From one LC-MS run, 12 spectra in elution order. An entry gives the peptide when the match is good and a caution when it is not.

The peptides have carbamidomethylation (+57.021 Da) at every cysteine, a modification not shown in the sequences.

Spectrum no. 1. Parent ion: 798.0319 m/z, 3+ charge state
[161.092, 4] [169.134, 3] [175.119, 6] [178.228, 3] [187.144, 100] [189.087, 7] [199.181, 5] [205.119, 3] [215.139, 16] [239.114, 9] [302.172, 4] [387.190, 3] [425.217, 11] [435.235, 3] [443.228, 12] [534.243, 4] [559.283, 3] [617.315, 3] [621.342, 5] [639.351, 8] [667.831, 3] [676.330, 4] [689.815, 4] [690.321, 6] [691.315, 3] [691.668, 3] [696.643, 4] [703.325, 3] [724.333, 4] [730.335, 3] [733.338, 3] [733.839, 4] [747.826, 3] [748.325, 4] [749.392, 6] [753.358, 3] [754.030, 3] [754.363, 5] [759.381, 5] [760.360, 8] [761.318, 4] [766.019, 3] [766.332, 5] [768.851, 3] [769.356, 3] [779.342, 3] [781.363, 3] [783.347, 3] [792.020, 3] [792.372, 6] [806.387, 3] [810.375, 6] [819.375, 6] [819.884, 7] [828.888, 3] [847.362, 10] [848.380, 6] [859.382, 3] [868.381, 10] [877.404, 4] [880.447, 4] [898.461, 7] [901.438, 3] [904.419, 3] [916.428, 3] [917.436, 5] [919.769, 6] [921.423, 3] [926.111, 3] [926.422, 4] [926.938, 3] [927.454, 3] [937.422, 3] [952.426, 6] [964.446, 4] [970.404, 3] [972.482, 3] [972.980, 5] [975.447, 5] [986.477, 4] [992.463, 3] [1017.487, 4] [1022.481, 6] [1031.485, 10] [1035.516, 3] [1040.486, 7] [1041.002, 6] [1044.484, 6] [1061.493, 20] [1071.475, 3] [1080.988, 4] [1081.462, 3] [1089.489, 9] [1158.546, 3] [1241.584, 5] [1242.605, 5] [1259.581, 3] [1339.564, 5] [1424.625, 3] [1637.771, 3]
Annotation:
mz,ion
161.092,TS-CO internal
187.144,a(2)
189.087,TS internal
205.119,y(2)
215.139,b(2)
239.114,TH internal
302.172,b(3)
425.217,y(4)-H2O
435.235,TPVH internal
443.228,y(4)
617.315,y(12)++
621.342,y(6)-H2O
639.351,y(6)
747.826,b(14)++
748.325,b(14)++ isotope
792.020,parent-H2O+++
868.381,b(17)-H2O++
880.447,y(9)-H2O
898.461,y(9)
975.447,b(19)++
992.463,b(10)
1035.516,y(10)
1040.486,y(21)-H3PO4++
1061.493,b(11)-H3PO4
1089.489,y(21)++
1158.546,b(12)-H3PO4
1259.581,b(13)-H3PO4
1339.564,b(13)-H2O
Assignment: TISSSSERGSS[Phospho]PTHSATPVHTSV
Confidence: good

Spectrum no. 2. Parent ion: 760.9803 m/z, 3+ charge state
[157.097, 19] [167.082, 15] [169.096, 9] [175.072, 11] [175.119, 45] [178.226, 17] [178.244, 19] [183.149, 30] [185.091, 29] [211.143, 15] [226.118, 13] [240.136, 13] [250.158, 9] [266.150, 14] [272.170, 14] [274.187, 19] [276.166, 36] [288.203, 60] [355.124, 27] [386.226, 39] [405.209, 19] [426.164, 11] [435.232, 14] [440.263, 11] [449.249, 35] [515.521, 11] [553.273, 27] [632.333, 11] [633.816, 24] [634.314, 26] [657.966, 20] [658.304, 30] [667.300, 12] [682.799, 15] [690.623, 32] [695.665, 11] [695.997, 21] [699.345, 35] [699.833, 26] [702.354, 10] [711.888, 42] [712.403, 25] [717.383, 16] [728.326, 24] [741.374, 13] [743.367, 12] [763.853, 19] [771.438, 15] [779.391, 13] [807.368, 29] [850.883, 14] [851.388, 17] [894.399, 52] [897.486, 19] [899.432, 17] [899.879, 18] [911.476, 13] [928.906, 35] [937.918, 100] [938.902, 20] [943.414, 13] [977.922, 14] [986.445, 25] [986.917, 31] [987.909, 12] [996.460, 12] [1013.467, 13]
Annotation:
mz,ion
175.119,y(1)
183.149,a(2)
211.143,b(2)
276.166,y(2)
386.226,y(6)++
405.209,y(3)
449.249,y(8)-H3PO4++
682.799,y(12)-H3PO4++
728.326,parent-H3PO4+++
771.438,y(6)
897.486,y(8)-H3PO4
899.879,y(16)-H3PO4++
986.917,y(18)-H3PO4++
Assignment: LPSSSSEMGS[Phospho]QDGS[Phospho]PLRETR
Confidence: fair
Lower-ranked matches: LPSSSS[Phospho]EMGSQDGS[Phospho]PLRETR [speculative]
The doubt is over which residue is modified.

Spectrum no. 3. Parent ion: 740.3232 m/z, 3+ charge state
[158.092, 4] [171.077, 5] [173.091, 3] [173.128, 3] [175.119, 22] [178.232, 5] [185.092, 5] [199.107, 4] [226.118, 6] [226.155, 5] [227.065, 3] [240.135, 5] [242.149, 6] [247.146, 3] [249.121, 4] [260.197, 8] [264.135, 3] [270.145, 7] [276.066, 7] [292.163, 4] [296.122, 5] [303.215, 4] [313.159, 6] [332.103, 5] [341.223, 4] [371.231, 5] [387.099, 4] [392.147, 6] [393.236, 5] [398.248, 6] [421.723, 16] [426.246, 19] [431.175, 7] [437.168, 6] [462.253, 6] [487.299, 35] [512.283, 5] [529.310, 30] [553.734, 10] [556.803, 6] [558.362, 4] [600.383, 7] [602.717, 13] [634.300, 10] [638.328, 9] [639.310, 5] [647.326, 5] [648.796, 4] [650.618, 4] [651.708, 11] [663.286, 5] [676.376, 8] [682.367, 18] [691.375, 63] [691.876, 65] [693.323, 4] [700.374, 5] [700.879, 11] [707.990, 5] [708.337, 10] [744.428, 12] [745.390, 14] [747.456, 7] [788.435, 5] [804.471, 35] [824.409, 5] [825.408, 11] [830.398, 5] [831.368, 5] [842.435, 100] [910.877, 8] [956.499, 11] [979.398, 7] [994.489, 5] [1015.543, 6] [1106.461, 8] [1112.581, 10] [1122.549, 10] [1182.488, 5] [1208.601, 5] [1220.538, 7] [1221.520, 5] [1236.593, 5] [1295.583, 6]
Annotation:
mz,ion
158.092,y(1)-NH3
175.119,y(1)
303.215,y(2)
393.236,b(3)
437.168,b(7)-H3PO4++
462.253,b(4)-H3PO4
487.299,y(4)
600.383,y(5)
602.717,b(10)-H3PO4++
651.708,b(10)++
747.456,y(6)
804.471,y(7)
Assignment: RVHS[Phospho]DS[Phospho]ETDDIGFIPSKR
Confidence: good
Lower-ranked matches: RVHS[Phospho]DSET[Phospho]DDIGFIPSKR [speculative]
The doubt is over which residue is modified.

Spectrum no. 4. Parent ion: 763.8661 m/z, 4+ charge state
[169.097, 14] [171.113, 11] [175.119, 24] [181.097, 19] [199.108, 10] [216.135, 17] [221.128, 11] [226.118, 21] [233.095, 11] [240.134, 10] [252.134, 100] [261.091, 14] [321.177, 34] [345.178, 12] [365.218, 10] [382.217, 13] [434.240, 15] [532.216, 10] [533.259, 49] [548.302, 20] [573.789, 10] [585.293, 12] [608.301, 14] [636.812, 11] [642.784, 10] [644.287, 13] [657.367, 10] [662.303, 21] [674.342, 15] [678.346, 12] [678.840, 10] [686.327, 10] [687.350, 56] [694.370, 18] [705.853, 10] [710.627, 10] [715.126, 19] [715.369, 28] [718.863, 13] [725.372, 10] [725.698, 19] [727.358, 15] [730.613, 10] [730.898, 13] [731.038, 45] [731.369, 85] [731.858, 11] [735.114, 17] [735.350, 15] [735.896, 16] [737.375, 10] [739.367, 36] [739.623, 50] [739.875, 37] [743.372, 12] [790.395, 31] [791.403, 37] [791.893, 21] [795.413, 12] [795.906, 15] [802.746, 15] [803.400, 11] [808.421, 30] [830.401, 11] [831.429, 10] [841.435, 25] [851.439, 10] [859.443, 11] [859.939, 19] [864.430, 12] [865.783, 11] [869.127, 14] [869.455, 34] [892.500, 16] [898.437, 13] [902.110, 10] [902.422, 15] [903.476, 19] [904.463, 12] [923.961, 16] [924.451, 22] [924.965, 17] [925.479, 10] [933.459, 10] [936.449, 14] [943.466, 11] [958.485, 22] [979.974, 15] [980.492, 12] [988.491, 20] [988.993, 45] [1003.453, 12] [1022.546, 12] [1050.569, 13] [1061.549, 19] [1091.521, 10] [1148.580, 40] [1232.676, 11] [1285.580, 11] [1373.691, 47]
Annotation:
mz,ion
181.097,b(2)-H3PO4
216.135,y(2)-H2O
252.134,b(3)-H3PO4
321.177,y(3)
365.218,b(4)-H3PO4
532.216,b(5)-H3PO4
533.259,y(5)
644.287,y(6)-H2O
662.303,y(6)
678.346,y(13)-H2O++
678.840,y(13)-NH3++
687.350,y(13)++
727.358,b(13)-H3PO4++
739.367,parent-H3PO4++++
739.623,parent-H3PO4++++ isotope
739.875,parent-H3PO4++++ 2nd isotope
790.395,y(7)
791.403,b(14)-H3PO4++
808.421,y(22)+++
903.476,y(8)
1061.549,y(10)
1148.580,y(11)
1373.691,y(13)
Assignment: T[Phospho]PALS[Phospho]PQRPLTTQQPQSGTLKEPDSSK
Confidence: good
Lower-ranked matches: T[Phospho]PALSPQRPLT[Phospho]TQQPQSGTLKEPDSSK [speculative]; T[Phospho]PALSPQRPLTT[Phospho]QQPQSGTLKEPDSSK [speculative]
The doubt is over which residue is modified.

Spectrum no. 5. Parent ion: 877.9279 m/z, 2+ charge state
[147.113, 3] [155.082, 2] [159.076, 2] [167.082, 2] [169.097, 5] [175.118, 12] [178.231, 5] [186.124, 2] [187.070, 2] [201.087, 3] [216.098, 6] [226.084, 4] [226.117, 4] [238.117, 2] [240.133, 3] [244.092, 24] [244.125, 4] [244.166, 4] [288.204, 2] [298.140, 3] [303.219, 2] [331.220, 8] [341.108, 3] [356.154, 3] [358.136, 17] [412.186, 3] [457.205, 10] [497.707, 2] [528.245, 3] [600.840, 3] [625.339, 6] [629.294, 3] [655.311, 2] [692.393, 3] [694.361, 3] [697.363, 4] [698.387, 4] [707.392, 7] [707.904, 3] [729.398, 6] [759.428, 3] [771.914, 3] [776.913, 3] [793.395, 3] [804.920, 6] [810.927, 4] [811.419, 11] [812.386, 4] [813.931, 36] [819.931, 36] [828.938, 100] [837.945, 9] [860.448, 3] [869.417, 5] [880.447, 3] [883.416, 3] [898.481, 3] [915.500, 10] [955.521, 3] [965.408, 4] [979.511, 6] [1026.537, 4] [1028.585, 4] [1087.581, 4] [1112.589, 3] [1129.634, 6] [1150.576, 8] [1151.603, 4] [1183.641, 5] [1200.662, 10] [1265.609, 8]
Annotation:
mz,ion
175.118,y(1)
216.098,a(2)
226.084,b(2)-H2O
244.092,b(2)
331.220,y(2)
341.108,b(3)-NH3
358.136,b(3)
457.205,b(4)
528.245,b(5)
600.840,y(11)-H3PO4++
629.294,b(6)
707.392,y(13)-H3PO4++
729.398,y(6)-H3PO4
771.914,y(14)-H3PO4++
812.386,b(8)-NH3
828.938,parent-H3PO4++
869.417,parent-NH3++
915.500,y(8)-H3PO4
1028.585,y(9)-H3PO4
1129.634,y(10)-H3PO4
1200.662,y(11)-H3PO4
Assignment: NENVATLSVSS[Phospho]LERR
Confidence: tentative
Lower-ranked matches: NENVATLSVS[Phospho]SLERR [tentative]; NENVATLS[Phospho]VSSLERR [speculative]
The doubt is over which residue is modified.

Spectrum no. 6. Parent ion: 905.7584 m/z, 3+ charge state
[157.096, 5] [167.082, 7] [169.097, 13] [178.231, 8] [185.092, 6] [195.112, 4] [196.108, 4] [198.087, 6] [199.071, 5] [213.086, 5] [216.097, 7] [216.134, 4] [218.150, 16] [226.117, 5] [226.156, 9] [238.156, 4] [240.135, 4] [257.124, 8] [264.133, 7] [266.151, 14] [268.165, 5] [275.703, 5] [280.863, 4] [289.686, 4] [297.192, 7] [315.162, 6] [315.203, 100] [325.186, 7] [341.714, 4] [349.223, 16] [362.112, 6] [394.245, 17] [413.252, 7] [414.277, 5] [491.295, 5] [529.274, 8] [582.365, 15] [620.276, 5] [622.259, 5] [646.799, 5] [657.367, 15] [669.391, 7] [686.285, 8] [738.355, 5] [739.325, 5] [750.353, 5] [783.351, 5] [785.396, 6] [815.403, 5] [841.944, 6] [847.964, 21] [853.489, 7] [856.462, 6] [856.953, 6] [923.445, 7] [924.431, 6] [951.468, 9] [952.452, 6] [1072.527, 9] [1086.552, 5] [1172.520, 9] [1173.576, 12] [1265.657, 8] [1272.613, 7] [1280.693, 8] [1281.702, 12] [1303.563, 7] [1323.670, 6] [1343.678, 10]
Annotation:
mz,ion
218.150,y(2)
226.156,b(2)
266.151,PPA internal
268.165,PAV internal
297.192,y(3)-H2O
315.203,y(3)
325.186,PVQ internal
362.112,PPS[Phospho] internal
394.245,b(4)
414.277,y(4)
491.295,b(5)
582.365,y(6)
657.367,b(7)-H3PO4
669.391,y(7)
853.489,b(9)-H3PO4
923.445,y(17)-H2O++
951.468,b(9)
1323.670,y(13)-H3PO4
Assignment: KPPAPPS[Phospho]PVQSQS[Phospho]PSTNWSPAVPAK
Confidence: fair
Lower-ranked matches: KPPAPPS[Phospho]PVQSQSPS[Phospho]TNWSPAVPAK [speculative]; KPPAPPS[Phospho]PVQSQSPST[Phospho]NWSPAVPAK [speculative]
The doubt is over which residue is modified.

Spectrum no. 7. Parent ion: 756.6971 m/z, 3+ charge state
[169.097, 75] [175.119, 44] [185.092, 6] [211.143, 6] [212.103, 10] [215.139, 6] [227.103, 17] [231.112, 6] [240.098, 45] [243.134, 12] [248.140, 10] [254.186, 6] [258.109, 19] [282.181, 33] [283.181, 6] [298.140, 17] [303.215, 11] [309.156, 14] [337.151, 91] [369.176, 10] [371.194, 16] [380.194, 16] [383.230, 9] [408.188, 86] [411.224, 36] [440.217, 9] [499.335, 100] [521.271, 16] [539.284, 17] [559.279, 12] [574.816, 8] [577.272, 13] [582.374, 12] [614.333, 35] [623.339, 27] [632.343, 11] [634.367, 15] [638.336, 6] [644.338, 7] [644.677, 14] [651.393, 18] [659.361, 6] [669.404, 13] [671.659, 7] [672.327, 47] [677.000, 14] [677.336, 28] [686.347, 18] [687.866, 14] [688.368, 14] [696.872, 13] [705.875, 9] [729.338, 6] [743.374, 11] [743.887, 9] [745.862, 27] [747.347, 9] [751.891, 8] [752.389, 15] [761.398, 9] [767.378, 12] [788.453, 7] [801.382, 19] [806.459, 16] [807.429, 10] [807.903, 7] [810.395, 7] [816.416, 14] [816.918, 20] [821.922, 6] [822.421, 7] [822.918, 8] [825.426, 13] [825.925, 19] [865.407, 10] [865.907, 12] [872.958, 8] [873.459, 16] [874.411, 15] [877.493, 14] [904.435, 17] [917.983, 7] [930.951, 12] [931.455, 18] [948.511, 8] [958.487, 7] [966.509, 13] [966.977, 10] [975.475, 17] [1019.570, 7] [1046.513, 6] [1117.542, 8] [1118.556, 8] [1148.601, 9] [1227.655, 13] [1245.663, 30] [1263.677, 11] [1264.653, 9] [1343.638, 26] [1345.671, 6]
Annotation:
mz,ion
169.097,PA internal
175.119,y(1)
212.103,a(2)
215.139,LE-CO internal
227.103,PE internal
240.098,b(2)
243.134,LE internal
258.109,EQ internal
282.181,PAL internal
298.140,PEA internal
303.215,y(2)
309.156,a(3)
337.151,b(3)
369.176,PEAA internal
371.194,LEQ internal
380.194,a(4)
408.188,b(4)
411.224,PALE internal
499.335,y(4)
521.271,b(5)
539.284,PALEQ internal
559.279,y(10)++
574.816,y(11)-H3PO4++
577.272,PEAAAH internal
582.374,y(5)-H3PO4
623.339,y(12)-H3PO4++
669.404,y(6)-H3PO4
672.327,y(12)++
677.000,y(18)+++
677.336,y(18)+++ isotope
686.347,PALEQF internal
696.872,y(13)-H3PO4++
745.862,y(13)++
767.378,y(6)
801.382,y(14)-NH3++
806.459,y(7)-H3PO4
825.426,y(15)-H3PO4++
825.925,y(15)-H3PO4++ isotope
865.407,y(15)-H2O++
865.907,y(15)-NH3++
874.411,y(15)++
877.493,y(8)-H3PO4
904.435,y(7)
930.951,y(16)++
931.455,y(16)++ isotope
975.475,y(8)
1019.570,y(10)-H3PO4
1046.513,y(9)
1117.542,y(10)
1245.663,y(12)-H3PO4
1343.638,y(12)
Assignment: [Gln->pyro-Glu]-QQPALEQFPEAAAHST[Phospho]PVKR
Confidence: good

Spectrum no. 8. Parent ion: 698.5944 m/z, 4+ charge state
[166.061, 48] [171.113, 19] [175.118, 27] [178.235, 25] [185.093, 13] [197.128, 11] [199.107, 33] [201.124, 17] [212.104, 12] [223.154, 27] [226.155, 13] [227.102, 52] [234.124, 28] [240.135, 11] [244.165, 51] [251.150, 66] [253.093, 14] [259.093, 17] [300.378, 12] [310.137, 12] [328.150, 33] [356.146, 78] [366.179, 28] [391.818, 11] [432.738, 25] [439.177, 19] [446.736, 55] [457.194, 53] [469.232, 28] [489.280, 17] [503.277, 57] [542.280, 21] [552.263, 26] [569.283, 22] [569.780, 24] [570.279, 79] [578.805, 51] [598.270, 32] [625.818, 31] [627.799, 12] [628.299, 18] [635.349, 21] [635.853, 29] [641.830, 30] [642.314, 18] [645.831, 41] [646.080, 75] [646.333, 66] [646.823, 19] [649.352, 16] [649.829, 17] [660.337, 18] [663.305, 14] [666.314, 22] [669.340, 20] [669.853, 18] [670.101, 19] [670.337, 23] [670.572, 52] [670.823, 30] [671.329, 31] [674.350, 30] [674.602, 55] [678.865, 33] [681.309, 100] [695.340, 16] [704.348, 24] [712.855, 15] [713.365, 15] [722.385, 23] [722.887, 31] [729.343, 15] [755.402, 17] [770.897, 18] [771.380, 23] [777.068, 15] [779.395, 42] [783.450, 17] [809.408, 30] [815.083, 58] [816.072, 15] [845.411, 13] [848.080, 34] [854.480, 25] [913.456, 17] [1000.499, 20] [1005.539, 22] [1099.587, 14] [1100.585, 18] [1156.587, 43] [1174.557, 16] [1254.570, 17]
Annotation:
mz,ion
223.154,a(2)
226.155,y(2)-H2O
240.135,b(4)++
244.165,y(2)
251.150,b(2)
366.179,b(3)
446.736,b(7)++
503.277,b(8)++
578.805,y(12)-H3PO4++
625.818,b(10)++
627.799,y(12)++
628.299,y(12)++ isotope
635.349,y(13)-H3PO4++
635.853,y(13)-H3PO4++ isotope
660.337,b(11)-H2O++
663.305,y(5)-H2O
669.340,b(11)++
678.865,y(14)-H3PO4++
681.309,y(5)
704.348,b(20)+++
712.855,b(12)++
722.385,y(15)-H3PO4++
722.887,y(15)-H3PO4++ isotope
771.380,y(15)++
779.395,y(16)-H3PO4++
783.450,y(7)-H3PO4
809.408,y(22)+++
854.480,y(8)-H3PO4
1005.539,b(8)
1099.587,y(11)-H3PO4
1100.585,y(11)-H3PO4 isotope
1156.587,y(12)-H3PO4
1254.570,y(12)
Assignment: IHDLREQLMNSSLGSGTASLRS[Phospho]NPK
Confidence: fair
Lower-ranked matches: IHDLREQLMNSSLGSGTAS[Phospho]LRSNPK [speculative]
The doubt is over which residue is modified.

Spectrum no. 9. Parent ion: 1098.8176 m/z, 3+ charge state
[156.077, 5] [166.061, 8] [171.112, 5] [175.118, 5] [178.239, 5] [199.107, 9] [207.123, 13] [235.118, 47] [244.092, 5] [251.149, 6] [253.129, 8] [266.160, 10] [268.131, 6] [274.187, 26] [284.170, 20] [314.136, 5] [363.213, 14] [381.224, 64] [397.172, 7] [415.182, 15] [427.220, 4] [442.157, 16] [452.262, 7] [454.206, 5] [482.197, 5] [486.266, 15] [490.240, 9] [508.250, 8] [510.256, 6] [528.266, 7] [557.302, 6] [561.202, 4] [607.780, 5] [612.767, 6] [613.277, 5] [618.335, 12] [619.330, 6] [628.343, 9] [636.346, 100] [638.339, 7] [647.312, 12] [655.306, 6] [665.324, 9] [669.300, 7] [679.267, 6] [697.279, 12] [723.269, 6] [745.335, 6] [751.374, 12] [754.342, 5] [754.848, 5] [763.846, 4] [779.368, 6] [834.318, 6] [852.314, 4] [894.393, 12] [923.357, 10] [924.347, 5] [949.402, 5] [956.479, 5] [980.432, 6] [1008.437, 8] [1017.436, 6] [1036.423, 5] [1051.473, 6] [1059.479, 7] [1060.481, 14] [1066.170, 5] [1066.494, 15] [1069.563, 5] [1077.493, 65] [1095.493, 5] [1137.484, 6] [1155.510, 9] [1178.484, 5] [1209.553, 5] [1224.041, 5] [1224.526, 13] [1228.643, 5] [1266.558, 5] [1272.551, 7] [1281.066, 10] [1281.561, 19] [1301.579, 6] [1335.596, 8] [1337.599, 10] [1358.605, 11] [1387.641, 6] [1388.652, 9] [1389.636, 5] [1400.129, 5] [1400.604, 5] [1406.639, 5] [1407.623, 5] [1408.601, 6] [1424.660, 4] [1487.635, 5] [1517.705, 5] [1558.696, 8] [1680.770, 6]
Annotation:
mz,ion
171.112,a(2)
199.107,b(2)
207.123,HP-CO internal
235.118,HP internal
251.149,LH internal
266.160,y(2)-H2O
268.131,b(3)-H2O
284.170,y(2)
314.136,PSE internal
363.213,y(3)-H2O
381.224,y(3)
397.172,b(4)-H2O
415.182,b(4)
427.220,PSEL internal
442.157,PNDD internal
452.262,y(4)
490.240,PSAPH internal
510.256,b(5)-H2O
528.266,b(5)
607.780,y(11)++
612.767,b(11)-H3PO4++
618.335,y(6)-H2O
636.346,y(6)
647.312,b(6)-H2O
665.324,b(6)
751.374,y(7)
779.368,b(7)
894.393,b(8)
980.432,y(9)
1008.437,b(9)
1059.479,y(10)-H2O
1077.493,y(10)
1137.484,b(10)-H2O
1155.510,b(10)
1209.553,y(23)-H3PO4++
1224.526,b(11)-H3PO4
1281.066,b(24)-H3PO4++
1281.561,b(24)-H3PO4++ isotope
1301.579,y(12)
1337.599,b(12)-H3PO4
1358.605,y(13)
1487.635,y(14)
1558.696,y(15)
Assignment: TPSELHNDNFS[Phospho]LSTIAEGSHPNDDPSAPHK
Confidence: good
Lower-ranked matches: TPSELHNDNFSLS[Phospho]TIAEGSHPNDDPSAPHK [speculative]
The doubt is over which residue is modified.
Apparently also in the isolation window: DQSGEYECSALNDVAAPDVR (2+, m/z 1098.48): y(1) 175.118, b(2) 244.092, y(2) 274.187, y(4) 486.266, y(5) 557.302, y(6) 628.343, y(9) 956.479, y(10) 1069.563

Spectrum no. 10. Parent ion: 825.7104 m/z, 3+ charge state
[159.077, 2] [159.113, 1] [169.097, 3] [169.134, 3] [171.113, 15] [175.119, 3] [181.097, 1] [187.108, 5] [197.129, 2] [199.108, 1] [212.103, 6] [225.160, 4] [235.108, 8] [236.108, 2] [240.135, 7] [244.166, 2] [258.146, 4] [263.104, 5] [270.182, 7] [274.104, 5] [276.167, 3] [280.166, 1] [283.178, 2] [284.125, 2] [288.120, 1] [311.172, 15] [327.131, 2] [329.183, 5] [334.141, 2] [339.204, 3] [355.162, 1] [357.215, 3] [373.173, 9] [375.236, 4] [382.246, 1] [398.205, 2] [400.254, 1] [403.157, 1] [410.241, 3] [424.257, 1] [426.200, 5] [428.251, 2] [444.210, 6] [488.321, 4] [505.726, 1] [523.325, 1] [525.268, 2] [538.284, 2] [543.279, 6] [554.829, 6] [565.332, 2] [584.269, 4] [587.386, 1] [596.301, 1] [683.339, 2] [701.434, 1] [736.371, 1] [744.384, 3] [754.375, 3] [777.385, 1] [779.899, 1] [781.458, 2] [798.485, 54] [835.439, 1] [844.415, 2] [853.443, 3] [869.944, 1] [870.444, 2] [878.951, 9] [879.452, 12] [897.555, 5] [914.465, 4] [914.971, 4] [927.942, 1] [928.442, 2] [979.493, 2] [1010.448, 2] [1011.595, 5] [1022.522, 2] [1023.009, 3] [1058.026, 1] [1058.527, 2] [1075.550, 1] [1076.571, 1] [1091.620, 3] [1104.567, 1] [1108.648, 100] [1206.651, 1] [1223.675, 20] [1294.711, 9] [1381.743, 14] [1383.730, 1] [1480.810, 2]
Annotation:
mz,ion
175.119,y(1)
235.108,a(2)
263.104,b(2)
334.141,b(3)
403.157,b(4)-H2O
538.284,y(9)-H3PO4++
565.332,y(4)
744.384,y(13)-H3PO4++
779.899,y(14)-H3PO4++
878.951,y(16)-H3PO4++
879.452,y(16)-H3PO4++ isotope
914.465,y(17)-H3PO4++
914.971,y(17)-H3PO4++ isotope
927.942,y(16)++
928.442,y(16)++ isotope
1058.026,y(20)-H3PO4++
1058.527,y(20)-H3PO4++ isotope
1075.550,y(9)-H3PO4
Assignment: DFASEAPTAPLSDACPLS[Phospho]PHRR
Confidence: good
Apparently also in the isolation window: VAVSADPNVPNVIVTR (2+, m/z 825.96): b(2) 171.113, b(3) 270.182, y(2) 276.167, b(4) 357.215, y(3) 375.236, b(5) 428.251, y(4) 488.321, b(6) 543.279, y(5) 587.386, y(6) 701.434, b(8) 754.375, y(7) 798.485, b(9) 853.443, y(8) 897.555, y(9) 1011.595, y(10) 1108.648, y(11) 1223.675, y(12) 1294.711, y(13) 1381.743, y(14) 1480.810

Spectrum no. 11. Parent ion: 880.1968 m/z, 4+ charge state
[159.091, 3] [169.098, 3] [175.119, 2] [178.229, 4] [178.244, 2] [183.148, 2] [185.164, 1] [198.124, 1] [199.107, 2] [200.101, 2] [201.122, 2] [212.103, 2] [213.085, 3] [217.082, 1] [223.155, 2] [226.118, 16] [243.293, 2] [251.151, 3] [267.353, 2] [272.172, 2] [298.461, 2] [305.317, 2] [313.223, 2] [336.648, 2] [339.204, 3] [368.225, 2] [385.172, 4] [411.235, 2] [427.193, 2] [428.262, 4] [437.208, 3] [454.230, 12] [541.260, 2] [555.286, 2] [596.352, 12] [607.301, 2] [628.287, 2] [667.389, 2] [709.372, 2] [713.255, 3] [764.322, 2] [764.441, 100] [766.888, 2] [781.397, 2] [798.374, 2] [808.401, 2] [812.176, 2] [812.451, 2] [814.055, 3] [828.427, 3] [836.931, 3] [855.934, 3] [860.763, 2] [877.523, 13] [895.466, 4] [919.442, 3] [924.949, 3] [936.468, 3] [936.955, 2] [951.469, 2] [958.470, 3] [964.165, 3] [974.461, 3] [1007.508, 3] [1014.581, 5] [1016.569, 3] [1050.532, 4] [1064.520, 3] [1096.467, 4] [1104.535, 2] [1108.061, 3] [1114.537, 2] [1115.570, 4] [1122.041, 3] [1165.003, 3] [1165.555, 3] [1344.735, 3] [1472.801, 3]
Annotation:
mz,ion
169.098,PA internal
175.119,y(1)
198.124,PQ-CO internal
199.107,PT internal
213.085,DP internal
223.155,HL-CO internal
226.118,PQ internal
251.151,HL internal
339.204,PQL internal
411.235,y(4)-NH3
428.262,y(4)
454.230,PQLD internal
596.352,y(6)
667.389,y(7)
764.441,y(8)
877.523,y(9)
964.165,y(27)+++
1007.508,y(20)-NH3++
1014.581,y(10)
1344.735,y(14)
1472.801,y(15)
Assignment: SSPQLDPLRKS[Phospho]PTMEQAVQTASAHLPAPAPVGR
Confidence: tentative
Lower-ranked matches: S[Phospho]SPQLDPLRKSPTMEQAVQTASAHLPAPAPVGR [speculative]; SS[Phospho]PQLDPLRKSPTMEQAVQTASAHLPAPAPVGR [speculative]; SSPQLDPLRKSPT[Phospho]MEQAVQTASAHLPAPAPVGR [speculative]
The doubt is over which residue is modified.

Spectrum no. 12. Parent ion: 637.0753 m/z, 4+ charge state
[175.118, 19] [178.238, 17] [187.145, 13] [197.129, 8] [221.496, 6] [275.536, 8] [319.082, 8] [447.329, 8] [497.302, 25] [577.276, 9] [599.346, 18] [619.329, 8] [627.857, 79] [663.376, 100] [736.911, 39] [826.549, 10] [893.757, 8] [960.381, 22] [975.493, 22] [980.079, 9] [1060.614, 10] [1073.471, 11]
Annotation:
mz,ion
175.118,y(1)
197.129,PV internal
497.302,y(9)++
577.276,b(7)-H3PO4
599.346,y(11)++
627.857,y(12)++
663.376,y(13)++
736.911,y(14)++
960.381,b(10)
975.493,b(11)-H3PO4
1073.471,b(11)
Assignment: GGNT[Phospho]PPALGDLFAGGFPVLRPAGQR
Confidence: good

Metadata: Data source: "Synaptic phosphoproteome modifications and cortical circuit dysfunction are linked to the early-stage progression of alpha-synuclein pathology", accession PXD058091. The specimen is from Mus musculus. Conditions of this sample: strain: C57; material: sensorimotor cortex homogenate; treatment: alpha-synuclein preformed fibrils; time: 3 months post-injection; extract: phosphopeptide enrichment (PolyMAC). The peptides come from proteins digested with trypsin. Instrument: Orbitrap Fusion Lumos; fragmentation: HCD.